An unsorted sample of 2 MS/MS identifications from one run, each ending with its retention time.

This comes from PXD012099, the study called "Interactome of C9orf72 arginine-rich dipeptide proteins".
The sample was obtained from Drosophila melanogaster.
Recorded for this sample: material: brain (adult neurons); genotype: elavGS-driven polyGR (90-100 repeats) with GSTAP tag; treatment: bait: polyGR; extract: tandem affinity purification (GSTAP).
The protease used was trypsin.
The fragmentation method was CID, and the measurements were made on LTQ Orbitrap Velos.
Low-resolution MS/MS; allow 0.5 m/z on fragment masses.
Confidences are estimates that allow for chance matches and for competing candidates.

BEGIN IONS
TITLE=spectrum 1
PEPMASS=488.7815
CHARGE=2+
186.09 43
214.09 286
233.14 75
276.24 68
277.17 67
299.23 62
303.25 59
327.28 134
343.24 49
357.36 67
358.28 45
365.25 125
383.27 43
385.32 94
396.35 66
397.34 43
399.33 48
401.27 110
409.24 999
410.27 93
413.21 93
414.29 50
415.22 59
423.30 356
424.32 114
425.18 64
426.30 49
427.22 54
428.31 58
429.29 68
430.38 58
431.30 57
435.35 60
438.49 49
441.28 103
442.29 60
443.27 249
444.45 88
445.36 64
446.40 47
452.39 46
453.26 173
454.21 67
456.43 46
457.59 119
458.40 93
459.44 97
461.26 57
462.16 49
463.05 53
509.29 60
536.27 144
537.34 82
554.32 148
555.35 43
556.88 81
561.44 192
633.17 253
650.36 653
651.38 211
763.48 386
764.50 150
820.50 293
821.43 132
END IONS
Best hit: (+57.02)-VGINIFTR
Probability: 85%
Competing matches: anything else - 15%
Assignments: 650.36 = y5 | 763.48 = y6 | 423.30 = y3 | 820.50 = y7 | 214.09 = b2 | 651.38 = y5 isotope | 764.50 = y6 isotope | 554.32 = b5 | 536.27 = y4 or b5-H2O | 327.28 = b3 | 821.43 = y7 isotope | 424.32 = y3 isotope | 441.28 = b4 | 276.24 = y2 | 299.23 = a3 | 555.35 = b5 isotope | 186.09 = a2
Elution time: 57.7 minutes

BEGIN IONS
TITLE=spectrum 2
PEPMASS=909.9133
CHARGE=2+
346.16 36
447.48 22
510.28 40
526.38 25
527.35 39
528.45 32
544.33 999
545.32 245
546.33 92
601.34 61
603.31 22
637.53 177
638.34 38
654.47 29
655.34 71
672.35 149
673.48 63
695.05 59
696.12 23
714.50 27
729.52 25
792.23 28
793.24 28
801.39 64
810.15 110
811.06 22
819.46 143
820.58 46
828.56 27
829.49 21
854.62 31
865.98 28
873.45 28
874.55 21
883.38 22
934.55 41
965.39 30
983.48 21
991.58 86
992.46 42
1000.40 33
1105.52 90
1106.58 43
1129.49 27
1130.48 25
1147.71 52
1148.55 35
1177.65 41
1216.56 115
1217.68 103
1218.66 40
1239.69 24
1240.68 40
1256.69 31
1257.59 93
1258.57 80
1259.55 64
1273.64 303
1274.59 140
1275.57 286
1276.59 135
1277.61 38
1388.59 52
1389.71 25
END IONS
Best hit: VTTEDPAND(+57.02)FQPNTGR
Probability: 90%
Competing matches: -
Assignments: 544.33 = y5 | 1273.64 = y11 | 1275.57 = b11 | 545.32 = y5 isotope | 637.53 = y11 2+ | 672.35 = y6 | 819.46 = y7 | 1274.59 = y11 isotope | 1276.59 = b11 isotope | 810.15 = y14 2+ | 1257.59 = b11-H2O | 546.33 = b5 | 1105.52 = y9 | 991.58 = y8 | 655.34 = y6-NH3 | 673.48 = y6 isotope | 695.05 = y12 2+ | 1388.59 = y12 | 820.58 = y7 isotope | 1106.58 = y9 isotope | 992.46 = y8 isotope | 527.35 = y5-NH3 | 1000.40 = b9 | 1256.69 = y11-NH3 | 654.47 = y6-H2O | 1129.49 = b10-H2O | 828.56 = b8 | 714.50 = b7 | 526.38 = y5-H2O | 1389.71 = y12 isotope | 983.48 = b9-NH3
Elution time: 41.2 minutes